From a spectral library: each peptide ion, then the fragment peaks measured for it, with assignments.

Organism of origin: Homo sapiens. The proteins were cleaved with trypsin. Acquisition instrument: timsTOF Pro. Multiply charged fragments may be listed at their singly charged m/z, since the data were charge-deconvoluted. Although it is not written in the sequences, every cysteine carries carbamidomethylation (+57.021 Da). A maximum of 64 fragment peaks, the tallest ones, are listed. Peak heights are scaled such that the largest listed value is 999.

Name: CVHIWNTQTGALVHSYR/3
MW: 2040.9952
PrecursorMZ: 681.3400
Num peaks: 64
213.044 154
223.154 135
341.148 210
369.169 181 a(3)
387.267 173
397.166 321 b(3)
404.176 240
425.213 204 y(3)
426.228 152
433.693 221
465.230 444
478.273 175
490.200 149
510.239 145
510.276 296
516.259 161
519.224 193
542.179 154
542.288 342
561.755 167 b(9)-H2O 2+
562.271 999 y(4)
568.774 252
572.251 150
577.212 151
581.759 238
586.780 155
616.836 146
645.722 142
646.298 178
658.608 143
660.255 143
661.344 427 y(5)
663.787 142
673.296 186
696.329 259 b(5)
705.301 146
714.357 497
715.844 159
764.376 140
768.400 135
774.434 158 y(6)
801.390 388
802.381 331
817.389 197
823.930 161
828.420 296
842.379 209
845.465 161 y(7)
856.411 171
872.431 274
873.432 383
884.455 175
902.483 569 y(8)
904.480 143
1001.460 246
1003.536 710 y(9)
1015.535 255
1033.543 401
1120.604 251
1207.563 273
1312.666 227
1423.646 180
1424.636 311
2024.998 375
Estimated confidence: 99%